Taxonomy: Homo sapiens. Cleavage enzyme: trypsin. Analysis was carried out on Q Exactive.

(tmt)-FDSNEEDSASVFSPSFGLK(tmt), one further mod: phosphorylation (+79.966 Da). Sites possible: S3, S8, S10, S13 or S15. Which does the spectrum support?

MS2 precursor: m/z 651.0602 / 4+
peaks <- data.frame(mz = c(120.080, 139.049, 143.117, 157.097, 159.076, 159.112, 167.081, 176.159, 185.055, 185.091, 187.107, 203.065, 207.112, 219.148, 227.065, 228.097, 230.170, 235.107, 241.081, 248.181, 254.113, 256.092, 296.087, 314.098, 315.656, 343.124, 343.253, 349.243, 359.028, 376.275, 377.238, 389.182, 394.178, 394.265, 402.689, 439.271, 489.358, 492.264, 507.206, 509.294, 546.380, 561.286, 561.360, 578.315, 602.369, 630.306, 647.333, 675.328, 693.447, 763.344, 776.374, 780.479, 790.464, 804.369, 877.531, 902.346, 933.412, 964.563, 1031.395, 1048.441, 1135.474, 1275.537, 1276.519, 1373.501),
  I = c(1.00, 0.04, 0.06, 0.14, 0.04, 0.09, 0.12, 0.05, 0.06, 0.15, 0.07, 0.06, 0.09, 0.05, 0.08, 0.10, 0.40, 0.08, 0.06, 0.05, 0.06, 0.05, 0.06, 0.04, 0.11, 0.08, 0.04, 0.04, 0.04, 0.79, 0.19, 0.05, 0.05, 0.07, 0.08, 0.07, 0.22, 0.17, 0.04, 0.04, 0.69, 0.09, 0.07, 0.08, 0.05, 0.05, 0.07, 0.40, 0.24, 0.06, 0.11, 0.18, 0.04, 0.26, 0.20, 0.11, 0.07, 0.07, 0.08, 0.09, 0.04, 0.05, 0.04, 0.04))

The fragment evidence, b5 at 902.346 and b6 at 1031.395, agrees with S3 but not with S8. The ion evidence from b5 at 902.346 and b6 at 1031.395 matches a modified S3 and not a modification on S10. When tested against b5 at 902.346, y7 at 964.563 and b6 at 1031.395, the placement at S3 holds and the placement at S13 does not. The modification is assigned to S3: (tmt)-FDS(ph)NEEDSASVFSPSFGLK(tmt).

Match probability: 99%
Labelled peaks: 376.28 is y1, 489.36 is y2, 546.38 is y3, 693.45 is y4, 780.48 is y5, 877.53 is y6, 439.27 is y6++, 964.56 is y7, 377.24 is b1, 492.26 is b2, 902.35 is b5, 1031.40 is b6, 561.29 is b3-H3PO4, 675.33 is b4-H3PO4, 804.37 is b5-H3PO4, 933.41 is b6-H3PO4, 1048.44 is b7-H3PO4, 1135.47 is b8-H3PO4, 1373.50 is b10-H2O, 349.24 is a1, 157.10 is internal-SP-CO, 159.08 is internal-SA, 159.11 is internal-SV-CO, 167.08 is internal-SP-H2O, 185.06 is internal-DS-H2O, 185.09 is internal-SP, 187.11 is internal-SV, 203.07 is internal-DS, 207.11 is internal-FS-CO, 235.11 is internal-FS, 389.18 is internal-PSFG, 120.08 is imm. F, 230.17 is whole tag